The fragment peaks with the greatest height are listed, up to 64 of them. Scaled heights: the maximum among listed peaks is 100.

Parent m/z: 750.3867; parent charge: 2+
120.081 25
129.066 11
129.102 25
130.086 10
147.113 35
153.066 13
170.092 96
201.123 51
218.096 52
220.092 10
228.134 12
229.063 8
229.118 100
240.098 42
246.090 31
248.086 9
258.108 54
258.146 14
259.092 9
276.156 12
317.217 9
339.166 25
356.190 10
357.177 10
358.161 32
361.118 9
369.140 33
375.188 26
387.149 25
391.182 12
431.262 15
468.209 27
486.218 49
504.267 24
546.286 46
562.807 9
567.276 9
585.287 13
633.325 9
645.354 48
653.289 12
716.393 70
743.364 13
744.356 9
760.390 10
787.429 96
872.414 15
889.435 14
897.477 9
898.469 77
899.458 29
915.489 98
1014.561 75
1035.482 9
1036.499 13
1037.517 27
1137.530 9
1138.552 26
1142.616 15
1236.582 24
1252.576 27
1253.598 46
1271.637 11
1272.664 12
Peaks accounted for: {"y1 +K": 147.113, "y3 +AV": 317.217, "y4 +N": 431.262, "y5 +D": 546.286, "y6 +V": 645.354, "y7 +A": 716.393, "y8 +A": 787.429, "y9 +Q": 915.489, "y10 +V": 1014.561, "y11 +Q": 1142.616, "b2 +VE": 229.118, "b3 +E": 358.161, "b4 +Q": 486.218, "b5 +V": 585.287, "y1-H2O": 129.102, "y1-NH3": 130.086, "y9-H2O": 897.477, "y9-NH3": 898.469, "y11-H2O^2": 562.807, "b4-H2O": 468.209, "b5-H2O": 567.276, "b12-H2O": 1236.582, "a2": 201.123, "internal-QV": 228.134, "internal-EQ-H2O": 240.098, "internal-EQ": 258.108, "internal-EE": 259.092, "internal-EQV-H2O": 339.166, "internal-QVQ": 356.190, "internal-EQV": 357.177, "internal-EEQ-H2O": 369.140, "internal-EEQ": 387.149}
Potential peptides:
1) VEEQVQAAVDNAVK | confident
Elemental formula: C63H106N18O24; Precursor mass error: -2.6 ppm; Bonds covered: 11 of 13; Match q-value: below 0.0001; Protein's organism: Nezara viridula; Precursor neutral mass: 1498.759 Da; Stretches of unproven order: V1-E2, A12-V13

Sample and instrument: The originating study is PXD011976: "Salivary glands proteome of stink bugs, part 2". The sample derives from Nezara viridula. Conditions of this sample: material: salivary glands; sex and stage: mature female; extract: soluble protein extract, trypsin digest. The digest was prepared with trypsin. MS/MS acquired on Q Exactive Plus.